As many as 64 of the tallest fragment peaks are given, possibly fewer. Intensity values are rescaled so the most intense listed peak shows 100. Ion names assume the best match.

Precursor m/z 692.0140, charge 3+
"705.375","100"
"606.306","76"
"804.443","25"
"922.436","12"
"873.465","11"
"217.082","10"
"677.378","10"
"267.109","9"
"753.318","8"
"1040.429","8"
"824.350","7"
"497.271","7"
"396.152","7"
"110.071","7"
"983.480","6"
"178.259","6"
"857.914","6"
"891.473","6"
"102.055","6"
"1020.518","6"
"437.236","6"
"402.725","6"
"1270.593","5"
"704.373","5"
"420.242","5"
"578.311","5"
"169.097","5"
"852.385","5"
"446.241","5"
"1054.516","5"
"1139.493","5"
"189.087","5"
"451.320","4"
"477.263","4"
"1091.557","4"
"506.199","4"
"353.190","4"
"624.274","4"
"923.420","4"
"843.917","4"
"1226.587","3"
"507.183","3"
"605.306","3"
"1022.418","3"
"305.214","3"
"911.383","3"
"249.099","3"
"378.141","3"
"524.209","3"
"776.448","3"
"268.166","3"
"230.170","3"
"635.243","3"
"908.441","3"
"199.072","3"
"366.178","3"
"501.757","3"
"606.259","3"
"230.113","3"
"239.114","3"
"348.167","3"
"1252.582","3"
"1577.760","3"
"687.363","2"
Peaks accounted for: 497.271 (y4), 983.480 (y8), 1054.516 (y9 +A), 1270.593 (y11 +SE), 420.242 (b1 +(tmtpro)-D), 477.263 (b2 +G), 606.306 (b3 +E), 705.375 (b4 +V), 804.443 (b5 +V), 891.473 (b6 +S), 1020.518 (b7 +E), 1091.557 (b8 +A), 1577.760 (b12), 857.914 (b13^2 +H), 922.436 (b14^2 +E), 1252.582 (y11-H2O), 687.363 (b4-H2O), 873.465 (b6-H2O), 578.311 (a3), 677.378 (a4), 776.448 (a5), 189.087 (internal SE-CO), 199.072 (internal SE-H2O), 217.082 (internal SE), 230.113 (internal TQ), 239.114 (internal HE-CO), 249.099 (internal HE-H2O), 267.109 (internal HE), 348.167 (internal HEV-H2O), 366.178 (internal HEV), 524.209 (internal Q(deam)QHE), 102.055 (immonium E), 110.071 (immonium H), 305.214 (tag ion)
Putative peptide: (tmtpro)-DGEVVSEATQQ(deam)QHEVL, long shot, 35%; else (tmtpro)-DGEVVSEATQQQ(deam)HEVL, long shot, 35%; else (tmtpro)-DGEVVSEATQ(deam)QQHEVL, long shot, 30%
Same sequence; the site is what is uncertain.
Source protein: Desmin (Des, P31001); Residues: 454-469; Taxon: Mus musculus

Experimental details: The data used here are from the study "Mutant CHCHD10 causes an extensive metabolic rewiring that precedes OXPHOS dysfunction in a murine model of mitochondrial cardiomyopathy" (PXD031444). Species sampled: Mus musculus. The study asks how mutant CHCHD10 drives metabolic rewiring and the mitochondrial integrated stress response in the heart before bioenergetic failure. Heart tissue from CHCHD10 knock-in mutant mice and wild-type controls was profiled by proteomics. Proteolytic enzyme: trypsin. Instrument used: Orbitrap Fusion Lumos. Fragmentation used: HCD.